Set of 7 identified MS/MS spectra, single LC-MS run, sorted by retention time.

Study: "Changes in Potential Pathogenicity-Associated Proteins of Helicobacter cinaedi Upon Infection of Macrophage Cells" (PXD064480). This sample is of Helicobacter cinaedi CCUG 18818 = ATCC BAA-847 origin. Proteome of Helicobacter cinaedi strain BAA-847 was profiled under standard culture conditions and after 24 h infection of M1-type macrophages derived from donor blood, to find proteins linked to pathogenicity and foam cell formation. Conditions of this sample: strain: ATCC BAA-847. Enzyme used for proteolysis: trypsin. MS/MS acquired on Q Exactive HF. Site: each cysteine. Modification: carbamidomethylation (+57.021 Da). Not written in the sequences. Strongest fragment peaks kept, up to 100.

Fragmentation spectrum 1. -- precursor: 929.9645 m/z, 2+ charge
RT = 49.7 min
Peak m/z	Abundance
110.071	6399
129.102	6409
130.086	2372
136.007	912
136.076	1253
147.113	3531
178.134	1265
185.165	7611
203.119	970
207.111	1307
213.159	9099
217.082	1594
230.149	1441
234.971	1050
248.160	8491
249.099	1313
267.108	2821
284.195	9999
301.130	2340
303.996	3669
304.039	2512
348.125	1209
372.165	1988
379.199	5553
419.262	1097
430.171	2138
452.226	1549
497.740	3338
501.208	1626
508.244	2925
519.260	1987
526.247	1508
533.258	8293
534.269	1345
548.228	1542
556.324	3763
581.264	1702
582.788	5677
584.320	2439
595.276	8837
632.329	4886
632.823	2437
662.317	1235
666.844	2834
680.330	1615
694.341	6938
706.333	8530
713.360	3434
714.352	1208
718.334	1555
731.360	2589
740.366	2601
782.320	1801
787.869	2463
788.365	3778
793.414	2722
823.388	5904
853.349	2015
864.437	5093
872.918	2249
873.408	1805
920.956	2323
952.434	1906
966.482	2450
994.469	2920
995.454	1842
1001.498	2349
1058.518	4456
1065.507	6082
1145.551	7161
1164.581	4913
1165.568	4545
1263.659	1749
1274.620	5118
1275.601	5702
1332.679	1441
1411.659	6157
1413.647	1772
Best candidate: IVAYHESGHAVVSEMTK at M+1 99%
Modifications: none | Chemical formula: C81H128N22O26S | Bond coverage: 16 of 16 | Source protein: ATP-dependent zinc metalloprotease FtsH (ftsH_2, A0AAI8ML69) | Residues: 431-447 | Species: Helicobacter cinaedi | Order not shown by the fragments: none
Fragment ions:
b3	284.20
b2	213.16
y5	595.28
y13++	706.33
y2	248.16
b10++	533.26
a2	185.17
y11	1145.55
y6	694.34
y1-H2O	129.10
H immonium	110.07
y13	1411.66
b10	1065.51
y15++	823.39
b11++	582.79
y3	379.20
y12	1274.62
y8	864.44
b11	1164.58
b12++	632.33
y10	1058.52
y14++ isotope	788.37
a5	556.32
y1	147.11
b6	713.36
b9++	497.74
y4	508.24
b9	994.47
b13-H2O++	666.84
internal-HE	267.11
y7	793.41
b14++	740.37
b14-H2O++	731.36
y14++	787.87
a9	966.48
b5	584.32
y1-NH3	130.09
y9	1001.50
internal-YH	301.13
precursor-NH3++	920.96
y16++	872.92
internal-YHE	430.17
internal-AYH	372.17
b12	1263.66
internal-AYHE	501.21
internal-ES	217.08
y2-H2O	230.15
b13-H2O	1332.68
internal-HE-H2O	249.10
Y immonium	136.08
internal-SEM	348.13

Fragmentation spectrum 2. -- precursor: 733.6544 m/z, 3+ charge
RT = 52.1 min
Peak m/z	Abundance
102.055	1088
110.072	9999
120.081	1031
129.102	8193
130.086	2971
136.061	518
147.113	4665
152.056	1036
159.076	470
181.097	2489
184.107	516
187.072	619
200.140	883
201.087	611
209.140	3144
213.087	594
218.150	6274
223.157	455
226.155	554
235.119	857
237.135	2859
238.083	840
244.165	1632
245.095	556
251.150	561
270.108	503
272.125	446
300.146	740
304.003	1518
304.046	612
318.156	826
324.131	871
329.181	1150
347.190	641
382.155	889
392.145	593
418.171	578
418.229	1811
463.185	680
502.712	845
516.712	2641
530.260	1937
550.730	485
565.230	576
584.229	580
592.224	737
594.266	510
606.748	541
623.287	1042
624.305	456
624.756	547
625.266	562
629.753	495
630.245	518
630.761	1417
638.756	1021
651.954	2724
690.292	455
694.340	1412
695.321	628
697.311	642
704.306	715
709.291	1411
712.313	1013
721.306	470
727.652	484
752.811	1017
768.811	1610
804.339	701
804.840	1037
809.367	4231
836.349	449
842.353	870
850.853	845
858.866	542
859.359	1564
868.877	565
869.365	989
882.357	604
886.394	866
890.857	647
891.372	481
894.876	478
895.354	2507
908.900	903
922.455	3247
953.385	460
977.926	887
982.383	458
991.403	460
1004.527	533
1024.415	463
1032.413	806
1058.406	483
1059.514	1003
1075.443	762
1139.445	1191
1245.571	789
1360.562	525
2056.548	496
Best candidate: M[Oxidation]PHVNNEDGEHIDFEAEAK at M+1 99%
Modifications: oxidation on M1 | Chemical formula: C92H136N26O35S | Bond coverage: 12 of 18 | Order not shown by the fragments: M1-P2, N5-D8, G9-E10, F14-E15
Fragment ions:
H immonium	110.07
y1-H2O	129.10
y2	218.15
y1	147.11
y7	809.37
y8	922.46
internal-HV-CO	209.14
y1-NH3	130.09
internal-HV	237.14
y17+++	651.95
b2-CH4SO	181.10
y9++	530.26
y4	418.23
y15++	859.36
y6	694.34
b10	1139.45
y3-H2O	329.18
E immonium	102.06
y11++	623.29
F immonium	120.08
b11++	638.76
b13++	752.81
y9	1059.51
y16++	908.90
b3	382.16
y2-H2O	200.14
internal-GEH	324.13
internal-PH	235.12
y15-NH3++	850.85
b3-CH4SO	318.16
y11	1245.57
b10-CH4SO	1075.44
internal-DFEA	463.19
b15++	890.86
y3	347.19
internal-GE	187.07
internal-EA	201.09
b15-NH3++	882.36
internal-DFE	392.15
internal-HI	251.15
b2	245.10
b11-NH3++	630.25
b11-H2O++	629.75
precursor-NH3+++	727.65
internal-GE-CO	159.08
b8	953.39
b17-NH3++	982.38
internal-HI-CO	223.16
internal-AEA	272.13

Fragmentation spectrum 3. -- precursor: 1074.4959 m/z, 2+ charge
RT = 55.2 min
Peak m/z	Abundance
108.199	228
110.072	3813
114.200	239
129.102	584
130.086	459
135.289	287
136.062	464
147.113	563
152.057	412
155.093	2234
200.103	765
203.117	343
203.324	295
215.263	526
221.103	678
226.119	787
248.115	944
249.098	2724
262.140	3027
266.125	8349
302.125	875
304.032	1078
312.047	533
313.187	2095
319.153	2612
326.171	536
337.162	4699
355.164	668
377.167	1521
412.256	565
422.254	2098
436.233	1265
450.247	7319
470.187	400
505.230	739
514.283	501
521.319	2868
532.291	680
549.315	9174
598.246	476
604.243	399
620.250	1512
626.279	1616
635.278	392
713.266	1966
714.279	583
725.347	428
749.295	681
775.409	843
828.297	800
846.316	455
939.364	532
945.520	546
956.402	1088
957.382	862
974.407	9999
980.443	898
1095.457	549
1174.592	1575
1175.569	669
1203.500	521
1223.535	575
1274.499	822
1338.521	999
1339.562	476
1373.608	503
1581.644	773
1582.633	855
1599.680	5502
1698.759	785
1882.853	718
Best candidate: HQAIVPEVANDPQENEN[Deamidated]DK 90%; else HQAIVPEVANDPQEN[Deamidated]ENDK 10%
These differ only in where the modification sits.
Modifications: deamidation on N17 | Chemical formula: C89H138N26O36 | Bond coverage: 12 of 18 | Source protein: HrgA protein (hrgA, A0AAI8MQ74) | Residues: 79-97 | Species: Helicobacter cinaedi | Order not shown by the fragments: H1-Q2, P6-E7, V8-A9, N10-D11, P12-Q13, N15-E16
Fragment ions (best match):
y8	974.41
b5	549.32
b2	266.13
b4	450.25
y14	1599.68
b3	337.16
H immonium	110.07
y2	262.14
a5	521.32
b2-NH3	249.10
b3-H2O	319.15
a4	422.25
internal-QAI	313.19
internal-PEVAND	626.28
b11	1174.59
y3	377.17
y5	620.25
y8-H2O	956.40
b2-H2O	248.12
y8-NH3	957.38
b7	775.41
internal-PQ	226.12
y15	1698.76
internal-QA	200.10
y17	1882.85
y6	749.30
b5-NH3	532.29
internal-PQE	355.16
y1-H2O	129.10
internal-QAIV	412.26
y1	147.11
b9	945.52
internal-VPE	326.17
internal-PQENE	598.25
y1-NH3	130.09
internal-DPQE	470.19

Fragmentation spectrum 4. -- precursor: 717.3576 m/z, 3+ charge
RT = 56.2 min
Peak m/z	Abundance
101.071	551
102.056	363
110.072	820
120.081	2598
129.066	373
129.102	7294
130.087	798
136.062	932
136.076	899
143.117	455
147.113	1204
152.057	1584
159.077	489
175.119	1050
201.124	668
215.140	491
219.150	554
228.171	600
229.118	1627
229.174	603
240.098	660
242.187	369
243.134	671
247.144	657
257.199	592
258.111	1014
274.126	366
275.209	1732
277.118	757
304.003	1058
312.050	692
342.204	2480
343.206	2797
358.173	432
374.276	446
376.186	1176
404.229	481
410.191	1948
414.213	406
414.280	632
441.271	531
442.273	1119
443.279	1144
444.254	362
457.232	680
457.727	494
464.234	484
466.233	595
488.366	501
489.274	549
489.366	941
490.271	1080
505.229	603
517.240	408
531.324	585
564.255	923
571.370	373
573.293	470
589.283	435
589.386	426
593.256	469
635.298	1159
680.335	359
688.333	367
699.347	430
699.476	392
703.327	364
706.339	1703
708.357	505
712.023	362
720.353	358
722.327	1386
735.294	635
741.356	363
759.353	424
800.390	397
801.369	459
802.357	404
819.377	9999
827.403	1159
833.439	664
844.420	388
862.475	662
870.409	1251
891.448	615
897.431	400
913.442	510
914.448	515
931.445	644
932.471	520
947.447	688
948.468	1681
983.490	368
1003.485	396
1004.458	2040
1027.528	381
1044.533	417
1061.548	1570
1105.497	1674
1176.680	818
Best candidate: QAKPGSGAFSLTGQPSACGTAR at M+1 99%
Modifications: only the fixed ones | Chemical formula: C89H145N29O31S | Bond coverage: 11 of 21 | Source protein: Nitrate reductase (napA, A0AAI8QH72) | Residues: 458-479 | Species: Helicobacter cinaedi | Order not shown by the fragments: Q1-F9, G19-A21
Fragment ions:
y8	819.38
F immonium	120.08
y10	1004.46
y8++	410.19
y11	1105.50
y7	722.33
y6	635.30
b9-NH3	827.40
y1	175.12
y5	564.26
y9	947.45
b10-H2O++	457.23
b10	931.45
b10++	466.23
a1	101.07
b10-NH3	914.45
b10-H2O	913.44
b10-NH3++	457.73
y4	404.23
b12++	573.29
y8-H2O	801.37
b11	1044.53
internal-PGSGAF	517.24
b9-NH3++	414.21
y8-NH3	802.36
b9	844.42
b11-NH3	1027.53
b8-NH3	680.34

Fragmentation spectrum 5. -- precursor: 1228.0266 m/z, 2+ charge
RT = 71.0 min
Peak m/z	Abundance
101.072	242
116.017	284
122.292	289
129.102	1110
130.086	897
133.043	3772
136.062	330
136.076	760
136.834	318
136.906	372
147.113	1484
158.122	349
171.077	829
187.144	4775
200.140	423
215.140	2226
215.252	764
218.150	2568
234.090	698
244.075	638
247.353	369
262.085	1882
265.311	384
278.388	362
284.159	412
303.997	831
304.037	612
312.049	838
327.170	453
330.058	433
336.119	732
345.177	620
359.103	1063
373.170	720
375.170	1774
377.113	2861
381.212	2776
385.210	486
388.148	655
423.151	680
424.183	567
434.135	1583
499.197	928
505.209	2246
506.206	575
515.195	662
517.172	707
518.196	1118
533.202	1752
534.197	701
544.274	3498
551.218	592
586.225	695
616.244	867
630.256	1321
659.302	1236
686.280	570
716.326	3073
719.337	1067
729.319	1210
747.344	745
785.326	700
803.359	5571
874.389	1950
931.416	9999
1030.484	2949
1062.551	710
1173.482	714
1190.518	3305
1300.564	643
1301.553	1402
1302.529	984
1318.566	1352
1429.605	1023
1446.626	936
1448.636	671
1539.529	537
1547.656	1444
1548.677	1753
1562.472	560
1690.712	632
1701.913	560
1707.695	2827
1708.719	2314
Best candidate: TICTN[Deamidated]GVCTQQCVGASGDYYAK at M+1 90%
Modifications: deamidation on N5 | Chemical formula: C100H156N28O38S3 | Bond coverage: 17 of 21 | Source protein: Lipoprotein (HCBAA847_1293, A0AAI8MN21) | Residues: 40-61 | Species: Helicobacter cinaedi | Order not shown by the fragments: T1-I2, T4-V7
Fragment ions:
y9	931.42
y7	803.36
a2	187.14
C(cam) immonium	133.04
y4	544.27
y11	1190.52
y6	716.33
y10	1030.48
internal-CTN[Deamidated]	377.11
y15	1707.70
y3	381.21
y2	218.15
b2	215.14
y8	874.39
internal-CT	262.09
b3	375.17
internal-CTN[Deamidated]G	434.14
y1	147.11
y14	1547.66
y12-NH3	1301.55
y12	1318.57
b6-H2O	630.26
y5	659.30
b7-H2O	729.32
y1-H2O	129.10
a7	719.34
internal-CTN[Deamidated]-H2O	359.10
y13-NH3	1429.61
y13	1446.63
y1-NH3	130.09
Y immonium	136.08
b7	747.34
internal-GDY	336.12
internal-TN[Deamidated]GV	373.17
y11-NH3	1173.48
internal-CT-CO	234.09
internal-SGDY	423.15
y12-H2O	1300.56
internal-CT-H2O	244.08
y15-NH3	1690.71
y2-H2O	200.14
Q immonium	101.07

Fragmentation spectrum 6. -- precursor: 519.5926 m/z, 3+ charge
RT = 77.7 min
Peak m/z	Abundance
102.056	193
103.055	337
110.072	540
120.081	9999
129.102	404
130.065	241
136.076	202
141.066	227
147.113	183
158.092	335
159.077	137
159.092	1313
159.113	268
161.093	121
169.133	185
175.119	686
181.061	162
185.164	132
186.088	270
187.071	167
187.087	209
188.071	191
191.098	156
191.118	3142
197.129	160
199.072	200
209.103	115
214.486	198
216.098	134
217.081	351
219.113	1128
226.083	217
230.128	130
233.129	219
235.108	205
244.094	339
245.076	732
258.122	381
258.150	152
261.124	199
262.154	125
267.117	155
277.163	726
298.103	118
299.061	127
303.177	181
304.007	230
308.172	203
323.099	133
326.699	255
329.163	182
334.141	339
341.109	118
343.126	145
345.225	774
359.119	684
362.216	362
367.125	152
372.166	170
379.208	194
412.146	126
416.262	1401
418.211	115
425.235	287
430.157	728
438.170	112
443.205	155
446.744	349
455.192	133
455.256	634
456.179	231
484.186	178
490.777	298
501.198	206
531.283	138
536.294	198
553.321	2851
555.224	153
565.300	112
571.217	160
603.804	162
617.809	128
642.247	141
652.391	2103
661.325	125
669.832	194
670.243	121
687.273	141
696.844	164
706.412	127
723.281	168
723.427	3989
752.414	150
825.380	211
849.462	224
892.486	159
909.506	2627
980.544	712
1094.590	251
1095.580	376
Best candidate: FAN[Deamidated]ENAWAVHAGLR 95%; else FANEN[Deamidated]AWAVHAGLR 5%
These differ only in where the modification sits.
Modifications: deamidation on N3 | Chemical formula: C70H101N21O20 | Bond coverage: 11 of 13 | Order not shown by the fragments: F1-A2, G12-L13
Fragment ions (best match):
F immonium	120.08
y7	723.43
a2	191.12
y5	553.32
y8	909.51
y6	652.39
y4	416.26
W immonium	159.09
b2	219.11
y3	345.23
internal-N[Deamidated]E	245.08
internal-AN[Deamidated]EN	430.16
y5++	277.16
y9	980.54
y1	175.12
internal-N[Deamidated]EN	359.12
y8++	455.26
H immonium	110.07
internal-AW	258.12
y7++	362.22
internal-N[Deamidated]E-CO	217.08
y8-NH3++	446.74
internal-EN	244.09
b3	334.14
y1-NH3	158.09
y9++	490.78
internal-NA	186.09
y6++	326.70
y10	1094.59
internal-EN-H2O	226.08
internal-AVH	308.17
y5-NH3	536.29
y12++	669.83
internal-AVHA	379.21
E immonium	102.06
internal-AWA	329.16
internal-NAW	372.17
internal-AN[Deamidated]	187.07
y13-NH3++	696.84
y11-NH3++	603.80
y8-NH3	892.49
internal-NAWA	443.21
internal-AN[Deamidated]-CO	159.08
internal-EN-CO	216.10
internal-AW-CO	230.13
y12-NH3++	661.33
internal-N[Deamidated]EN-H2O	341.11
internal-HA	209.10

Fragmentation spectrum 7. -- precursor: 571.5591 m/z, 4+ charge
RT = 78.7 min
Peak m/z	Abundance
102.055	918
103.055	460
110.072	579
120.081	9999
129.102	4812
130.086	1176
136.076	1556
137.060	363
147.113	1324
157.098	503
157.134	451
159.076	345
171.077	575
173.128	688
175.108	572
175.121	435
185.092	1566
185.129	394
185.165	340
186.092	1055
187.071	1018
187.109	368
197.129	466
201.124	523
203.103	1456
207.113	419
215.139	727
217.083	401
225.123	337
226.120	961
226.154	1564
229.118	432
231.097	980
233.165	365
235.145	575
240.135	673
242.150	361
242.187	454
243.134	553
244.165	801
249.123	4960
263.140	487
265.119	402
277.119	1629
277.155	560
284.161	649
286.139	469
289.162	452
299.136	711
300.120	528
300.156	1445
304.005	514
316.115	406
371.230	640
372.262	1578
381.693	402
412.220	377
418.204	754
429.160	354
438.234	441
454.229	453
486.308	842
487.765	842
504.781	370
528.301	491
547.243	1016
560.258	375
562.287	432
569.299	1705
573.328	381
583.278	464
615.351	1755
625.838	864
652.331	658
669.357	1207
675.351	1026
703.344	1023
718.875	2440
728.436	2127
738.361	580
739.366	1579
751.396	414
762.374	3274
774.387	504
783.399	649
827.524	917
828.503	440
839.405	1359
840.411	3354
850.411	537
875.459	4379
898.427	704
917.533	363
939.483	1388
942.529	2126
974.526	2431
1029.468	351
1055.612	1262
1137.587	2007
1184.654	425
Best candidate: IKEPSNLN[Deamidated]TTELDVIENPKK 90%
Modifications: deamidation on N8 | Chemical formula: C99H167N25O36 | Bond coverage: 12 of 19 | Source protein: Lipoprotein (HCBAA847_2157, A0AAI8QI34) | Residues: 161-180 | Species: Helicobacter cinaedi | Order not shown by the fragments: I1-K2, P4-N6, N8-T10, D13-V14, P18-K19
Fragment ions:
y1-H2O	129.10
y6	728.44
y8	942.53
y5	615.35
y3	372.26
y1	147.11
y9	1055.61
b6	669.36
y1-NH3	130.09
E immonium	102.06
y4	486.31
b6-NH3	652.33
b3	371.23
y4-NH3++	235.15
y9++	528.30
b2	242.19
y10	1184.65
y13++	751.40